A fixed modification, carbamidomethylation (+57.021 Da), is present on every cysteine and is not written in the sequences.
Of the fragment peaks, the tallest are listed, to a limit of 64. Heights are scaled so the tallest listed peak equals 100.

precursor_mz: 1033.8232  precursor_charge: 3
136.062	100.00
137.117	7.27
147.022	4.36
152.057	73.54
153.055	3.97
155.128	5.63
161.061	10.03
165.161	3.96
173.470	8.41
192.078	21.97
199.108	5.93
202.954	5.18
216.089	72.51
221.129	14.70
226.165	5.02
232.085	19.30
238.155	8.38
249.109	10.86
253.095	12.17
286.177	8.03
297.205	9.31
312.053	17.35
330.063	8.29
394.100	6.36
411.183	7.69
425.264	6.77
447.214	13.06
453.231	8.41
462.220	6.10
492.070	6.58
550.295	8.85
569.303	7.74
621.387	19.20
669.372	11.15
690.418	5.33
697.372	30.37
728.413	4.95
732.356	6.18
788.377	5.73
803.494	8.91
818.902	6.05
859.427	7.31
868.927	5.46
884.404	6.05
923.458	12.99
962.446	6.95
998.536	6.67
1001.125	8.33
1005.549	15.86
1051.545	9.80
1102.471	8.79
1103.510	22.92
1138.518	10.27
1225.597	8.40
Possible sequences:
- AR[Label:13C(6)15N(4)]PSQFPEQSSSAQQNGSVSDIS[Phospho]PVQAAK[Label:13C(6)15N(2)] | 0.99
Mods: a heavy SILAC label on R2, phosphorylation on S23 and a heavy SILAC label on K29; Formula: C113[13C]12H202N33[15N]6O50P; Precursor mass error: +1.7 ppm; Explained intensity: 36%; Protein: Kinesin-like protein KIF2A (KIF2A, O00139); Location: 118-146; Species: Homo sapiens; Measured neutral mass: 3098.448 Da
Fragment assignments:
137.12	y1-H2O+
155.13	y1+
221.13	b2-NH3+
226.17	y2+
238.16	b2+
297.21	y3+
425.26	y4+
453.23	b8-H2O++
462.22	b8++
550.30	b5+
621.39	y6+
669.37	a6+
690.42	y7-H3PO4+
697.37	b6+
788.38	y7+
803.49	y8-H3PO4+
868.93	b16-NH3++
884.40	y8-NH3+
923.46	b8+
1001.13	precursor-H3PO4+++
1005.55	y10-H3PO4+
1051.55	b9+
1103.51	y10+
1138.52	b10+
1225.60	b11+

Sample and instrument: Source organism: Homo sapiens. Analysis was carried out on Orbitrap Fusion.